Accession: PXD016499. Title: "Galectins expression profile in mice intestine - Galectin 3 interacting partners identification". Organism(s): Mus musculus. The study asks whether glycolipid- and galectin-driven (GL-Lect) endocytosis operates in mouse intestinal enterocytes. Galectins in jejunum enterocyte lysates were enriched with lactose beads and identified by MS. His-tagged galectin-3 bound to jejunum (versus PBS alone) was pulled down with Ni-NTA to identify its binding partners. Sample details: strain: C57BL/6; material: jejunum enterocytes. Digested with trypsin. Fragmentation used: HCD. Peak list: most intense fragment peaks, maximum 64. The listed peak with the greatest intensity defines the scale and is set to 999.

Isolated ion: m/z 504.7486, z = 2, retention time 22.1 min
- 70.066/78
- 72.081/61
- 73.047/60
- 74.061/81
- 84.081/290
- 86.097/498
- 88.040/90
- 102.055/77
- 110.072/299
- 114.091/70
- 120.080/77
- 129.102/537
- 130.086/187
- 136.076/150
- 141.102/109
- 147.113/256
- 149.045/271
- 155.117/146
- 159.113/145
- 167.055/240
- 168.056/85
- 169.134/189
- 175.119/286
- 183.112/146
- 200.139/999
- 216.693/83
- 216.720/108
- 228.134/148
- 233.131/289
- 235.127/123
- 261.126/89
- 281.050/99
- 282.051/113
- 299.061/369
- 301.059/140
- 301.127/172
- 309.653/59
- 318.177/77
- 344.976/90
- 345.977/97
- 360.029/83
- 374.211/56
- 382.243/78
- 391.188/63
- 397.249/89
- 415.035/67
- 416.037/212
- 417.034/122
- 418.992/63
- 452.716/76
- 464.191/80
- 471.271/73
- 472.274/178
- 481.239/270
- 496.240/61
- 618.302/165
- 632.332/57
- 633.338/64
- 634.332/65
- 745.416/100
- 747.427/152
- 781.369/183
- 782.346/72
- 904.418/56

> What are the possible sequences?
#1 NIYHYGNK 0.99

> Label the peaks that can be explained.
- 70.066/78 none
- 72.081/61 none
- 73.047/60 none
- 74.061/81 none
- 84.081/290 immonium K-NH3
- 86.097/498 immonium L/I
- 88.040/90 none
- 102.055/77 none
- 110.072/299 immonium H
- 114.091/70 none
- 120.080/77 none
- 129.102/537 y(1)-H2O
- 130.086/187 y(1)-NH3
- 136.076/150 immonium Y
- 141.102/109 none
- 147.113/256 y(1)
- 149.045/271 none
- 155.117/146 none
- 159.113/145 none
- 167.055/240 none
- 168.056/85 none
- 169.134/189 none
- 175.119/286 none
- 183.112/146 none
- 200.139/999 a(2)
- 216.693/83 none
- 216.720/108 none
- 228.134/148 b(2)
- 233.131/289 none
- 235.127/123 none
- 261.126/89 none
- 281.050/99 none
- 282.051/113 none
- 299.061/369 none
- 301.059/140 none
- 301.127/172 none
- 309.653/59 y(5)++
- 318.177/77 y(3)
- 344.976/90 none
- 345.977/97 none
- 360.029/83 none
- 374.211/56 none
- 382.243/78 none
- 391.188/63 y(6)++
- 397.249/89 none
- 415.035/67 none
- 416.037/212 none
- 417.034/122 none
- 418.992/63 none
- 452.716/76 none
- 464.191/80 internal YHY
- 471.271/73 none
- 472.274/178 none
- 481.239/270 y(4)
- 496.240/61 precursor-NH3++
- 618.302/165 y(5)
- 632.332/57 none
- 633.338/64 none
- 634.332/65 none
- 745.416/100 none
- 747.427/152 none
- 781.369/183 y(6)
- 782.346/72 none
- 904.418/56 none

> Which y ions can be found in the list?
y1, y3, y4, y5 and y6.

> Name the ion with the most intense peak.
m/z 200.139 is labelled a(2), which refers to the first 2 residues (NI), charge 1+, minus CO.

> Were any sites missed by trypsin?
Missed cleavages: none.